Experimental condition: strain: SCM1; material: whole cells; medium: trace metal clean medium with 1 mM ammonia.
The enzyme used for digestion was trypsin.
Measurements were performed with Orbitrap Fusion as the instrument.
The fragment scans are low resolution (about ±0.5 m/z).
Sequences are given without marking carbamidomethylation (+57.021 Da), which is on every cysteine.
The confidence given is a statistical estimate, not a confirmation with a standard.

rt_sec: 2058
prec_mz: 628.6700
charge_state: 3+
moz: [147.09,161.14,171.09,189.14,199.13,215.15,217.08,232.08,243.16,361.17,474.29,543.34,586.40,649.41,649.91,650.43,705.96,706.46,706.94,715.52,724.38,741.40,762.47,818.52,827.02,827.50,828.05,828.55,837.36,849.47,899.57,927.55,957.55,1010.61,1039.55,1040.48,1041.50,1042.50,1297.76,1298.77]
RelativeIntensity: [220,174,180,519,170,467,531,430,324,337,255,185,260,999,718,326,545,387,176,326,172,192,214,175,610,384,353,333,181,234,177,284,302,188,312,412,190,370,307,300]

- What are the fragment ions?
  586.40 -> y5; 715.52 -> y6; 828.55 -> y7; 957.55 -> y8; 543.34 -> y9^2+; 1297.76 -> y11; 649.41 -> y11^2+; 705.96 -> y12^2+; 762.47 -> y13^2+; 827.02 -> y14^2+; 232.08 -> b2; 361.17 -> b3; 474.29 -> b4; 927.55 -> b8

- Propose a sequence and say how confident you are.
  - ACEILPDKEIENAIIR 99%

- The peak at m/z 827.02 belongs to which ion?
  m/z 827.02 = y14^2+; the last 14 residues (EILPDKEIENAIIR), charge 2+.